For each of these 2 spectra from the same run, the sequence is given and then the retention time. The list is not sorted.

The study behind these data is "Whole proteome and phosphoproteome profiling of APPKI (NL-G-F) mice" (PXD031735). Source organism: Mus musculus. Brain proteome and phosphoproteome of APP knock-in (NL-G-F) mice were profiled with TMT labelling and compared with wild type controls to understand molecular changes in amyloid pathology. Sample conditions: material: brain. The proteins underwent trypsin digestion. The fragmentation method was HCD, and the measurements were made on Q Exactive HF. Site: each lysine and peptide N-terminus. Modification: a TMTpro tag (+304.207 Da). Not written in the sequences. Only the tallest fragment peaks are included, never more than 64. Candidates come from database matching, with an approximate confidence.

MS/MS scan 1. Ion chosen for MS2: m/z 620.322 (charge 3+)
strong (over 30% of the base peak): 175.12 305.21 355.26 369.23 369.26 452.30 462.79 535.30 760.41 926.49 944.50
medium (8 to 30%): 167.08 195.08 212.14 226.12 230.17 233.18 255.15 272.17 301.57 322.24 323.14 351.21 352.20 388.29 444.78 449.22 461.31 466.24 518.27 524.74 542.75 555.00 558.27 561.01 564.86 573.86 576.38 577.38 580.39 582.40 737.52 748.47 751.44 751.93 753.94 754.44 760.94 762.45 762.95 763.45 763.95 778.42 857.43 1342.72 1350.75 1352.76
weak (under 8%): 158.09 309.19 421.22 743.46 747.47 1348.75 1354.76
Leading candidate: KPS(+79.97)PQPS(+79.97)PPR
Posterior probability: 0.99
Ions assigned:
760.41: y(7)-H3PO4
369.23: y(3)
535.30: y(5)-H3PO4
369.26: b(1)++
452.30: b(3)-H3PO4++
175.12: y(1)
305.21: whole tag
564.86: b(5)-H3PO4++
737.52: b(1)
351.21: y(3)-H2O
352.20: y(3)-NH3
272.17: y(2)
255.15: y(2)-NH3
158.09: y(1)-NH3
RT: 31.3 min

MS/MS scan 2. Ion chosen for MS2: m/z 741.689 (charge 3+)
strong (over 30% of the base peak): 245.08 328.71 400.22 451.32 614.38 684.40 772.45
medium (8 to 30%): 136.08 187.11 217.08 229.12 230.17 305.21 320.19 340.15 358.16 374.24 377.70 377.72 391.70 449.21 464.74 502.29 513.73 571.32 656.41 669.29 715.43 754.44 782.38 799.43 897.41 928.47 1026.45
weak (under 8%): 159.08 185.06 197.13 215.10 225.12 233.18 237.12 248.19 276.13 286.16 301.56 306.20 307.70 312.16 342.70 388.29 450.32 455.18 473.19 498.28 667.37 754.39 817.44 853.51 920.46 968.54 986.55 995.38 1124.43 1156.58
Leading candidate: S(+79.97)QS(+79.97)IDEIDVGTYK
Posterior probability: 0.99
Ions assigned:
451.32: y(1)
614.38: y(2)
772.45: y(4)
754.44: y(4)-H2O
782.38: b(4)-H3PO4
502.29: b(2)-H3PO4
1026.45: b(6)-H3PO4
136.08: Imm-Y
669.29: b(3)-H3PO4
305.21: whole tag
897.41: b(5)-H3PO4
715.43: y(3)
377.72: y(4)-H2O++
358.16: int IDE
340.15: int IDE-H2O
1124.43: b(6)
473.19: int DEID
968.54: y(6)-H2O
995.38: b(5)
307.70: y(2)++
853.51: y(5)-H2O
986.55: y(6)
RT: 98.7 min